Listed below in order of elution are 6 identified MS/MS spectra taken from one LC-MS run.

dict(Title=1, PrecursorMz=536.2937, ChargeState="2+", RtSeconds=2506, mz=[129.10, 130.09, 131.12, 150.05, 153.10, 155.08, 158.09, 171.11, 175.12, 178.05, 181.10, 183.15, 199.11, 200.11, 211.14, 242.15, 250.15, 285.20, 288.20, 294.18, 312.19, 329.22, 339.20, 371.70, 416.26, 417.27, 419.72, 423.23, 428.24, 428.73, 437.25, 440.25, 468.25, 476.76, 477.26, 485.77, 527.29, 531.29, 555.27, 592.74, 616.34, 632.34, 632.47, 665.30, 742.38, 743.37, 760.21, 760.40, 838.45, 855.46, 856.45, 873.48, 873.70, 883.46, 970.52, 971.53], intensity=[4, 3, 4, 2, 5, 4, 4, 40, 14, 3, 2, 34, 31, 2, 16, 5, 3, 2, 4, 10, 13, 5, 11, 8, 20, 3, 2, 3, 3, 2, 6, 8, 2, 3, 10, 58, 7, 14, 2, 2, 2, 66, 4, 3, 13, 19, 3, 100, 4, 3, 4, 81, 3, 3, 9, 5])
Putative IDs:
* TPLQTDQIR [99%]
Matched intensity: 88%
Interpreted peaks: 760.40 (y6) | 873.48 (y7) | 632.34 (y5) | 485.77 (y8^2) | 171.11 (a2) | 183.15 (int(PL-CO)) | 199.11 (b2) | 416.26 (y3) | 743.37 (y6-NH3) | 211.14 (int(PL)) | 175.12 (y1) | 531.29 (y4) | 742.38 (y6-H2O) | 312.19 (b3) | 339.20 (int(PLQ)) | 294.18 (b3-H2O) | 477.26 (y8-NH3^2) | 371.70 (y6-H2O^2) | 440.25 (b4) | 527.29 (precursor-H2O^2) | 437.25 (y7^2) | 242.15 (int(LQ)) | 856.45 (y7-NH3) | 288.20 (y2) | 158.09 (y1-NH3) | 428.24 (y7-H2O^2) | 476.76 (y8-H2O^2) | 428.73 (y7-NH3^2) | 181.10 (b2-H2O) | 555.27 (int(PLQTD))

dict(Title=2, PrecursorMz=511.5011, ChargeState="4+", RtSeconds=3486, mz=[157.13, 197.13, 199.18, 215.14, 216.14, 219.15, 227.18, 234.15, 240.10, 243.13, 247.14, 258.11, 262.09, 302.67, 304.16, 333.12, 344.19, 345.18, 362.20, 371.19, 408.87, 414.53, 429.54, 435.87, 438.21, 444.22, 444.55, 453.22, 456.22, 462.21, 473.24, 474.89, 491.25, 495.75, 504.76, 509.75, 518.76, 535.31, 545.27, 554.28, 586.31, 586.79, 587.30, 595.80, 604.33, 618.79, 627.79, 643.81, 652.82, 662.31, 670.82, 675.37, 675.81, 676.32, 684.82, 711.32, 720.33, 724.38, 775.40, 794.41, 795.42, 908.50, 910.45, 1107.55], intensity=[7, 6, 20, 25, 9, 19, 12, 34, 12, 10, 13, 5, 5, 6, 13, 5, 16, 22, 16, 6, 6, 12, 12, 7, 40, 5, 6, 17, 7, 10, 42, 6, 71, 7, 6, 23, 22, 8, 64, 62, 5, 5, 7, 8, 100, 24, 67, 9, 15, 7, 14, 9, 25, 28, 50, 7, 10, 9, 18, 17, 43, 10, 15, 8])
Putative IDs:
* ELEHERELAM[+15.9949]NALEQSK [99%]
Matched intensity: 66%
Interpreted peaks: 604.33 (y5) | 491.25 (y4) | 627.79 (b10^2) | 545.27 (b9-H2O^2) | 554.28 (b9^2) | 684.82 (b11^2) | 473.24 (y4-H2O) | 234.15 (y2) | 676.32 (b11-H2O^2 M+1) | 215.14 (a2) | 675.81 (b11-H2O^2) | 618.79 (b10-H2O^2) | 509.75 (b8-H2O^2) | 345.18 (y3-NH3) | 518.76 (b8^2) | 362.20 (y3) | 344.19 (y3-H2O) | 240.10 (int(EQ-H2O)) | 243.13 (b2) | 720.33 (b12^2) | 462.21 (b7^2) | 216.14 (y2-H2O) | 675.37 (y6) | 1107.55 (b9) | 587.30 (y5-NH3) | 711.32 (b12-H2O^2) | 371.19 (int(LEQ)) | 302.67 (y5^2) | 333.12 (int(AM[+15.9949]N)) | 262.09 (int(M[+15.9949]N)) | 258.11 (int(EQ))

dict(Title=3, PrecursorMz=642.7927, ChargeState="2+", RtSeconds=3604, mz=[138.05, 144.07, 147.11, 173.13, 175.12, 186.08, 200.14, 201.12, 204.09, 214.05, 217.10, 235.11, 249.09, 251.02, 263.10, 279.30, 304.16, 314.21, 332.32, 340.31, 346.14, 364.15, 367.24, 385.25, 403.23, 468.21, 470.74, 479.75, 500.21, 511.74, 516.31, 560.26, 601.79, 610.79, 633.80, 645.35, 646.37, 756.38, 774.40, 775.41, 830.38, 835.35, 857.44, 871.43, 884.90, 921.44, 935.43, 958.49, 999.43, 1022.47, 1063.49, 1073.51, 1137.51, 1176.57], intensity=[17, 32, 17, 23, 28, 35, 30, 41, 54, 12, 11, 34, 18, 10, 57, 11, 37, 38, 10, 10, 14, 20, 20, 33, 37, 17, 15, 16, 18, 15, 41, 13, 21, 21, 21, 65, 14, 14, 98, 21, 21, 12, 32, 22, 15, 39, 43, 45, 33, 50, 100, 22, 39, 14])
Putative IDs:
* FDTM[+15.9949]EELVER [99%]
Matched intensity: 47%
Interpreted peaks: 774.40 (y6) | 645.35 (y5) | 263.10 (b2) | 1022.47 (y8) | 516.31 (y4) | 921.44 (y7) | 1137.51 (y9) | 304.16 (y2) | 403.23 (y3) | 235.11 (a2) | 857.44 (y7-CH4SO) | 175.12 (y1) | 1073.51 (y9-CH4SO) | 610.79 (precursor-CH4SO^2) | 633.80 (precursor-H2O^2) | 364.15 (b3) | 249.09 (int(TM[+15.9949])) | 479.75 (y8-CH4SO^2) | 511.74 (y8^2) | 346.14 (b3-H2O) | 756.38 (y6-H2O) | 560.26 (y9-H2O^2)

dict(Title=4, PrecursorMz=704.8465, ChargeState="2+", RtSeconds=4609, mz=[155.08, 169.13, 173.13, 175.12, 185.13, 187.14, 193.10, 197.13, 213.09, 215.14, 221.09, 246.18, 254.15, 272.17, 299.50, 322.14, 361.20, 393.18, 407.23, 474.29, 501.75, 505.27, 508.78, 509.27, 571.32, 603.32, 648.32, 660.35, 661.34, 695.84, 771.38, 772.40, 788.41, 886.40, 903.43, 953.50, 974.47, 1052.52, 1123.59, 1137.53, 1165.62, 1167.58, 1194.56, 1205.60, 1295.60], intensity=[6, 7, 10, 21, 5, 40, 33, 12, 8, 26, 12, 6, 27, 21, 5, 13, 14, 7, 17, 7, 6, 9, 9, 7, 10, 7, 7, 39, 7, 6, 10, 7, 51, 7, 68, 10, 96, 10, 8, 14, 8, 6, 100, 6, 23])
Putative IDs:
* LTGYADQGELWR [99%]
Matched intensity: 76%
Interpreted peaks: 1194.56 (y10) | 974.47 (y8) | 903.43 (y7) | 788.41 (y6) | 187.14 (a2) | 660.35 (y5) | 193.10 (int(GY-CO)) | 254.15 (b3-H2O) | 215.14 (b2) | 1295.60 (y11) | 175.12 (y1) | 361.20 (y2) | 1137.53 (y9) | 322.14 (int(TGY)) | 221.09 (int(GY)) | 197.13 (b2-H2O) | 771.38 (y6-NH3) | 474.29 (y3) | 603.32 (y4) | 886.40 (y7-NH3) | 393.18 (int(TGYA)) | 695.84 (precursor-H2O^2)

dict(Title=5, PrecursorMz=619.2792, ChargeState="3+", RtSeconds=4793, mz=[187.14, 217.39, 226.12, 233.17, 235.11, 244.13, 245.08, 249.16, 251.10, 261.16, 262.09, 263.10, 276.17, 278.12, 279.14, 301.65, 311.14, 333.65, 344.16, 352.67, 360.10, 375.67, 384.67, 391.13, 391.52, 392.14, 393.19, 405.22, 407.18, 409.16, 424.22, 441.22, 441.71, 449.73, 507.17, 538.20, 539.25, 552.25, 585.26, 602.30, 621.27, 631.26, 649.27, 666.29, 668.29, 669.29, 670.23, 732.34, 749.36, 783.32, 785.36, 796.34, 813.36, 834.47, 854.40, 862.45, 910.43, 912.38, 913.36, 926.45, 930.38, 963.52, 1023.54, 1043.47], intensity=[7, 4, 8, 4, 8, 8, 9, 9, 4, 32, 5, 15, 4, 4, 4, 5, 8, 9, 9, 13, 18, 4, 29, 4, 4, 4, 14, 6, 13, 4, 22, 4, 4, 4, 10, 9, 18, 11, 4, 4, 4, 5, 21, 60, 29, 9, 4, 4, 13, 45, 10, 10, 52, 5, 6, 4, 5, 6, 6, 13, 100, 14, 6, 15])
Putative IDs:
* KFEM[+15.9949]NFIFDEDYNK [99%]
Matched intensity: 71%
Interpreted peaks: 930.38 (y7) | 666.29 (b5) | 813.36 (b6) | 783.32 (y6) | 261.16 (y2) | 668.29 (y5) | 424.22 (y3) | 649.27 (b5-NH3) | 539.25 (y4) | 1043.47 (y8) | 263.10 (int(FD)) | 749.36 (b6-CH4SO) | 926.45 (b7) | 407.18 (b6^2) | 552.25 (b4) | 796.34 (b6-NH3) | 507.17 (int(FDED)) | 245.08 (int(DE)) | 538.20 (int(FEM[+15.9949]N)) | 333.65 (b5^2) | 235.11 (int(FD-CO)) | 244.13 (y2-NH3) | 912.38 (y7-H2O) | 405.22 (b3) | 913.36 (y7-NH3) | 262.09 (int(M[+15.9949]N)) | 602.30 (b5-CH4SO) | 392.14 (int(FDE)) | 862.45 (b7-CH4SO) | 276.17 (b2) | 391.13 (int(EM[+15.9949]N)) | 409.16 (int(M[+15.9949]NF))

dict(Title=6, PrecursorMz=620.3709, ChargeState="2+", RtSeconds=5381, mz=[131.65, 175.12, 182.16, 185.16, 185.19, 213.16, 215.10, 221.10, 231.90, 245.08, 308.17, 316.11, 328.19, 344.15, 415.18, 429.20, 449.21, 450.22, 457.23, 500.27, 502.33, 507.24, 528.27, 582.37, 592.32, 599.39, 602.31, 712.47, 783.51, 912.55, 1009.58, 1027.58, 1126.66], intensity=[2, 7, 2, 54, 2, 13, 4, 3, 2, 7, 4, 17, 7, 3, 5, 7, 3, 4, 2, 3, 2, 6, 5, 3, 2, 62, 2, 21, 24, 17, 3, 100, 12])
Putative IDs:
* IVDEALPTLLR [99%]
Matched intensity: 92%
Interpreted peaks: 1027.58 (y9) | 599.39 (y5) | 185.16 (a2) | 783.51 (y7) | 712.47 (y6) | 316.11 (int(DEA)) | 912.55 (y8) | 213.16 (b2) | 1126.66 (y10) | 175.12 (y1) | 429.20 (int(DEAL)) | 328.19 (b3) | 245.08 (int(DE)) | 528.27 (b5) | 415.18 (int(VDEA)) | 215.10 (int(VD)) | 1009.58 (y9-H2O) | 582.37 (y5-NH3) | 344.15 (int(VDE)) | 500.27 (a5) | 457.23 (b4) | 502.33 (y4)

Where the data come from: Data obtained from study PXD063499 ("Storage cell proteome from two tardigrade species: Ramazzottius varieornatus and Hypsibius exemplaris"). The study covers Ramazzottius varieornatus and Hypsibius exemplaris. Two tardigrade species with different desiccation tolerance were compared by proteomics of their isolated storage cells, aiming to identify protein differences that could explain the tolerance disparity. Storage cells were isolated from starved adult animals of each species. Sample details: material: storage cells; treatment: starved 48 h. Proteolysis was carried out with trypsin. Acquired on Orbitrap Exploris 480 with HCD.